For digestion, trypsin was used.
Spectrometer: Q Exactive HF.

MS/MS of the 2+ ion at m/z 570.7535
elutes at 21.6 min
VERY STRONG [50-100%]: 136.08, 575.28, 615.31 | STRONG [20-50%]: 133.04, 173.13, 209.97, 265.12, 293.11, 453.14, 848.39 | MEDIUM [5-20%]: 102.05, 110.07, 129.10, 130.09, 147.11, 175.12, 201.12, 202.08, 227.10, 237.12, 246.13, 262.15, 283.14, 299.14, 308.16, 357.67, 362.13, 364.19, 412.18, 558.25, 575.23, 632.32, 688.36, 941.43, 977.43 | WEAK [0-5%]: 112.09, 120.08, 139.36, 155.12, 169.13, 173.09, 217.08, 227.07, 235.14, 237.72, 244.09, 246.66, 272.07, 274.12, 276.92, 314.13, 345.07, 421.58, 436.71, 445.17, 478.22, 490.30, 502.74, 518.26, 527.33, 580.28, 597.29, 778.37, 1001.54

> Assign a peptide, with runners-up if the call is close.
YEC(cam)LPSESR (99%)

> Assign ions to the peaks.
102.05 imm(E); 112.09 imm(R-NH3); 133.04 imm(C(cam)); 136.08 imm(Y); 175.12 y1+; 217.08 int. SE; 246.13 int. C(cam)L-CO; 262.15 y2+; 265.12 a2+; 274.12 int. C(cam)L; 293.11 b2+; 314.13 int. PSE; 453.14 b3+; 478.22 y4+; 558.25 y5-NH3+; 575.28 y5+; 688.36 y6+; 848.39 y7+; 977.43 y8+

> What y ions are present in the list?
y1, y2, y4, y5, y6, y7 and y8.

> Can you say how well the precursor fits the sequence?
The calculated m/z equals 570.7531; accordingly, the error equals +0.6 ppm.

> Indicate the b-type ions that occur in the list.
b2 and b3.